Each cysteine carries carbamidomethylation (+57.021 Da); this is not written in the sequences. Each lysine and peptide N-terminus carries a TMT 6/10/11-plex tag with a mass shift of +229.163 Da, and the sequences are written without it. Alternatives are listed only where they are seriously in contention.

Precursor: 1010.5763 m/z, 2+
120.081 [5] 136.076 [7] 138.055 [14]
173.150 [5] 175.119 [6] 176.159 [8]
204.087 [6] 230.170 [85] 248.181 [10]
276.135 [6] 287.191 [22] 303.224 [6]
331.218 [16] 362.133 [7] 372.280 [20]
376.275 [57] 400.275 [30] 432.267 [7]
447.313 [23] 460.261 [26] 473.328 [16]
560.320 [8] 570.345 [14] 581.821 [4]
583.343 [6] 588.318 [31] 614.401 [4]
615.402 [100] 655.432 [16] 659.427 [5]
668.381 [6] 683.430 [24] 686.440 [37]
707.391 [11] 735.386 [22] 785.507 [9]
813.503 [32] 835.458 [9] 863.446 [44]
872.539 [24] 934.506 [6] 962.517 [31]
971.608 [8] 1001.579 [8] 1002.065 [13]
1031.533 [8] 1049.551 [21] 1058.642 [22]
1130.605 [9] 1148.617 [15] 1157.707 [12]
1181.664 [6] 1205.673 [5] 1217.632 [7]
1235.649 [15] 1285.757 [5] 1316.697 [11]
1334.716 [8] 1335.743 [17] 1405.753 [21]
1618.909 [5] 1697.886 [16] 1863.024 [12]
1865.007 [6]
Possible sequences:
1) TEQFQVSVSVAPAAK [99%]
Chemical formula: C85[13C]8H152N20[15N]2O27
Theoretical neutral mass: 2019.1406 Da
Error: -1.3 ppm
Explained intensity: 68%
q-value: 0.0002
Protein's organism: Bos taurus
Order taken from the database: P12-A13
Explained peaks:
120.081: Imm-F
230.170: tag ion
276.135: int. QF
303.224: a_1
331.218: b_1
376.275: y_1
432.267: a_2
447.313: y_2
460.261: b_2
560.320: a_3
588.318: b_3
615.402: y_4
686.440: y_5
707.391: a_4
735.386: b_4
785.507: y_6
863.446: b_5
872.539: y_7
962.517: b_6
971.608: y_8
1001.579: p-H2O(2+)
1002.065: p-NH3(2+)
1031.533: b_7-H2O
1049.551: b_7
1058.642: y_9
1130.605: b_8-H2O
1148.617: b_8
1157.707: y_10
1217.632: b_9-H2O
1235.649: b_9
1285.757: y_11
1316.697: b_10-H2O
1334.716: b_10
1405.753: b_11

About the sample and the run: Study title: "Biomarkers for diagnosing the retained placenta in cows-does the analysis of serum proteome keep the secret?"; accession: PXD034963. Source organism: Bos taurus. Sample conditions: material: serum; time: 12-24 h after calving; mixed groups: retained placenta and physiologic puerperium samples plus pooled internal standard. Proteins were proteolysed with trypsin. Spectra were acquired on Q Exactive.